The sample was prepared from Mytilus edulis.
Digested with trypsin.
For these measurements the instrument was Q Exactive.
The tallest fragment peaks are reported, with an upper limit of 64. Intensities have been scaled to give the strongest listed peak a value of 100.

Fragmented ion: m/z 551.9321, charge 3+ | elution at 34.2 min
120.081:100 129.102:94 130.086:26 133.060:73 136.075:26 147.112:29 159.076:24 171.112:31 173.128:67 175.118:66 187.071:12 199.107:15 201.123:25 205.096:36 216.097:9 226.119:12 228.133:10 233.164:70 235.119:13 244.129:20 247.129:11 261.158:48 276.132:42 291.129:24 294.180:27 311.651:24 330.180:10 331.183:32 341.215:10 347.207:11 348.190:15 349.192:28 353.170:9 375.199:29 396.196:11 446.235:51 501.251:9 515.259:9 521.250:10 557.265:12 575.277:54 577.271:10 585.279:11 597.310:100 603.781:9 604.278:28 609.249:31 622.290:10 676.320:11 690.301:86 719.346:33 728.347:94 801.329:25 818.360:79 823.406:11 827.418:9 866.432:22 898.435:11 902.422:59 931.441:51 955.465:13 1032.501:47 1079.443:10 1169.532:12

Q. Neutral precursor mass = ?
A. The expression (m/z − 1.00728) × 3 evaluates to 1652.774 Da.

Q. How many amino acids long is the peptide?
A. Peptide length = 15 residues.

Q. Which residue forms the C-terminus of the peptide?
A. R = arginine.

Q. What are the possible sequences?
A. TPSQAHTLQDEAAER
Probability: 0.99
Other contenders: none in contention

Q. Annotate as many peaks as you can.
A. a2 (171.112), y1 (175.118), b2 (199.107), b6(2+) (311.651), b7-H2O(2+) (353.170), y3 (375.199), y4 (446.235), y5-H2O (557.265), y5 (575.277), y10(2+) (585.279), b6-H2O (604.278), b6 (622.290), y12-NH3(2+) (676.320), y6 (690.301), y13-H2O(2+) (719.346), y13(2+) (728.347), y7-NH3 (801.329), y7 (818.360), y8 (931.441), y9 (1032.501), y10 (1169.532)

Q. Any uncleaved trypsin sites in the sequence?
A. It has none.

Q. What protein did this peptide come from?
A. non-specific serine/threonine protein kinase (MEDL_27629, A0A8S3RVF7), residues 185 to 199 (other genes whose proteins hold it: 1).